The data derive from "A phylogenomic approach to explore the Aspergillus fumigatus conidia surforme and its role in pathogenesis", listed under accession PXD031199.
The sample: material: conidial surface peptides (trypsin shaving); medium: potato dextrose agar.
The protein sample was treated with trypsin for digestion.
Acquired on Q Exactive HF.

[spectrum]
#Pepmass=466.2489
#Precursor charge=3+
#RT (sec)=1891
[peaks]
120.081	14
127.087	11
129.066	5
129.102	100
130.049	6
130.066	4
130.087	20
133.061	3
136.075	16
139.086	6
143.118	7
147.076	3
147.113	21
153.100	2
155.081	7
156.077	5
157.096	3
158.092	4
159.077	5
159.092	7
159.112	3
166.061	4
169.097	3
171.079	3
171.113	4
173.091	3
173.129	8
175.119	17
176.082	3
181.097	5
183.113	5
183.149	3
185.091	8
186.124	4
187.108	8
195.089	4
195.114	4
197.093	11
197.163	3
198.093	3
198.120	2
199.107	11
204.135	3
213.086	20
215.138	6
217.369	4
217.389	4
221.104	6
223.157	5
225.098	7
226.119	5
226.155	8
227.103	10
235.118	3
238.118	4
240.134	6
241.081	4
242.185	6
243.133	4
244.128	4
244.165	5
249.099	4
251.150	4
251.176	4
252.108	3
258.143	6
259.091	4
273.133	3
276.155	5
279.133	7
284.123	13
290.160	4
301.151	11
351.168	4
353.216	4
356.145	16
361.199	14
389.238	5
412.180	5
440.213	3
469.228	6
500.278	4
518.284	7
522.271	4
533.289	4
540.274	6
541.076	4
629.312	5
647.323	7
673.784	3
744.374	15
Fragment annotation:
147.113 y1
276.155 y2
389.238 y3
518.284 y4
647.323 y5
744.374 y6
242.185 b2
129.102 y1-H2O
130.087 y1-NH3
258.143 y2-H2O
130.066 y2-NH3 2+
629.312 y5-H2O
Interpretation: LKPDAQPEELEK [99%]
Calculated monoisotopic mass: 1395.7246 Da
Explained intensity: 30%
Protein: Inhibitor I9 domain-containing protein (IFM60648_02395, A0ABQ0ZXH9)
Protein positions: 8-19
Specificity: one end was not made by the enzyme
Residues whose order the peaks leave open: L1-K2, P3-Q6